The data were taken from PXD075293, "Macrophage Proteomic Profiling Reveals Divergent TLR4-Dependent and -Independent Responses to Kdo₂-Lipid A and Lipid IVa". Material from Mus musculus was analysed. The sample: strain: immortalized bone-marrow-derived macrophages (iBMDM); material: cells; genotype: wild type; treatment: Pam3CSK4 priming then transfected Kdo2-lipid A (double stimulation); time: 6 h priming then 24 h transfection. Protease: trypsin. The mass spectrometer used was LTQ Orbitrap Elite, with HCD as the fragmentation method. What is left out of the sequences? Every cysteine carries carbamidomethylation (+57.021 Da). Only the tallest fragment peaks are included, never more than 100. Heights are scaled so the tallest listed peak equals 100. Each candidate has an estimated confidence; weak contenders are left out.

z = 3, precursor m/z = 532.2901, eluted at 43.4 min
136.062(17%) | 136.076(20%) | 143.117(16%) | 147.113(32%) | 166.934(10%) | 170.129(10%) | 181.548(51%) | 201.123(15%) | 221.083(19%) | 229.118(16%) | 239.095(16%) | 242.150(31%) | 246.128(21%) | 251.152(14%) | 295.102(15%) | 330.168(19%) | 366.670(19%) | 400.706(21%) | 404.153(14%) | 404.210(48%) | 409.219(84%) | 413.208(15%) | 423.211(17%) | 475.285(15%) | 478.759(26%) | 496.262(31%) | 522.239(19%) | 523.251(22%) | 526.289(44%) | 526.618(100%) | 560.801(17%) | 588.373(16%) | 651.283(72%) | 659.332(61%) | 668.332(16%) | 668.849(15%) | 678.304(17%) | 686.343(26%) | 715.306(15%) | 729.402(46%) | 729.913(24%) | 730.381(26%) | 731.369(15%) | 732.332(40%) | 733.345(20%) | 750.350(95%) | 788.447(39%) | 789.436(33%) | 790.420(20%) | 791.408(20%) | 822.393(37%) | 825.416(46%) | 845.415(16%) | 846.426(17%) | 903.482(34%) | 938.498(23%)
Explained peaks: 147.113 is y1, 251.152 is b2, 404.210 is b7++, 475.285 is y4, 526.289 is p-H2O+++, 526.618 is p-NH3+++, 560.801 is b10++, 588.373 is y5, 659.332 is b12-H2O++, 668.332 is b12++, 729.402 is y13++, 788.447 is y7, 903.482 is y8
Top candidate: HLKGQQDEALQSLK - 99%
Mods: none; Formula: C68H115N21O23; Monoisotopic mass: 1593.8475 Da; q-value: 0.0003